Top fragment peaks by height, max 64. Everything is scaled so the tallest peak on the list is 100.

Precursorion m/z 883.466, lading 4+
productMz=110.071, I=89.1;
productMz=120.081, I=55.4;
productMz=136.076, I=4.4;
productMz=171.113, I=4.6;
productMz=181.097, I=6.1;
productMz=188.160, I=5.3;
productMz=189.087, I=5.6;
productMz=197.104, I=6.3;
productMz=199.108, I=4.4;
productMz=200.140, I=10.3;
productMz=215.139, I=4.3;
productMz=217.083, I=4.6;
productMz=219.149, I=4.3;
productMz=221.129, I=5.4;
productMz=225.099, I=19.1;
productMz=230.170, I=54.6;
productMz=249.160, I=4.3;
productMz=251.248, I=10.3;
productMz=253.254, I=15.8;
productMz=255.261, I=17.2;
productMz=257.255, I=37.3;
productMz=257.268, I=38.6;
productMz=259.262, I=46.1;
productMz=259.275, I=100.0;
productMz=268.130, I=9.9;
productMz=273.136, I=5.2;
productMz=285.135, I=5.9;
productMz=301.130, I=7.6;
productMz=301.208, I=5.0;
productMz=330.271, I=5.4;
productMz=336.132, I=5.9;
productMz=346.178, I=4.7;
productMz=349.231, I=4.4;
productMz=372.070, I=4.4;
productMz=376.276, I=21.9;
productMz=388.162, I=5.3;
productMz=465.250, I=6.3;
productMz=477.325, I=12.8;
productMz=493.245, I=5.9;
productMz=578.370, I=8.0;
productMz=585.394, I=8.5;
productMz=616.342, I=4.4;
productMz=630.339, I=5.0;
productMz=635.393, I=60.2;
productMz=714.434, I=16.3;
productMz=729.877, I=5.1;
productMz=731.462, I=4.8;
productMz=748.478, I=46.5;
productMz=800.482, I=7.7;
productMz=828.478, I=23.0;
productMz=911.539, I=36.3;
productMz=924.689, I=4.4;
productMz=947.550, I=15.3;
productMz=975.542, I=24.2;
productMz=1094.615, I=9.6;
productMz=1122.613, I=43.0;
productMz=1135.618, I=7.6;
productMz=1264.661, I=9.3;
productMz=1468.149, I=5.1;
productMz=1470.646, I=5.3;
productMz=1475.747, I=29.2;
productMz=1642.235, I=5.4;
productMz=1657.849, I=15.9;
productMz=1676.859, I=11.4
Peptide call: NLK[TMT6plex]ENFFHSEISPTFFVESHYIGTTK[TMT6plex] (prob. 0.99)
PTMs: a TMT 6/10/11-plex tag on K3 and a TMT 6/10/11-plex tag on K26
Molecular formula: C159[13C]8H246N36[15N]2O46
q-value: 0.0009
Source protein: Vitellogenin (MGAL_10B083961, A0A8B6F3S5)
Protein positions: 1012-1037
Residues whose order the peaks leave open: N1-K3, S9-E10, I11-V17, S19-H20
Peak annotations: 110.071 -> immonium H, 635.393 -> y4, 120.081 -> immonium F, 230.170 -> cleaved tag, 748.478 -> y5, 1122.613 -> b7, 911.539 -> y6, 1475.747 -> b10, 975.542 -> b6, 828.478 -> b5, 376.276 -> y1, 225.099 -> HS internal, 714.434 -> b4, 947.550 -> a6, 477.325 -> y2, 200.140 -> a2, 1094.615 -> a7, 1264.661 -> y9, 585.394 -> b3, 578.370 -> y3, 800.482 -> a5, 1135.618 -> y8, 301.130 -> HY internal, 197.104 -> HS-CO internal, 181.097 -> PT-H2O internal, 285.135 -> FH internal, 493.245 -> PTFF internal, 189.087 -> SE-CO internal, 388.162 -> SHY internal, 273.136 -> HY-CO internal, 630.339 -> b8++, 346.178 -> PTF internal, 171.113 -> IG internal, 217.083 -> SE internal, 136.076 -> immonium Y, 199.108 -> PT internal

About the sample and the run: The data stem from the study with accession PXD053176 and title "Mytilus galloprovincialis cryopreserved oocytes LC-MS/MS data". The sample derives from Mytilus galloprovincialis. Sample conditions: material: oocytes; multiplexed conditions: seawater control, DMSO 1.5 M, ethylene glycol 1.5 M, each cryoprotectant with flash freezing or monitored slow freezing; fraction: 6. Protease used: trypsin. The experiment used LTQ Orbitrap Elite as its mass spectrometer.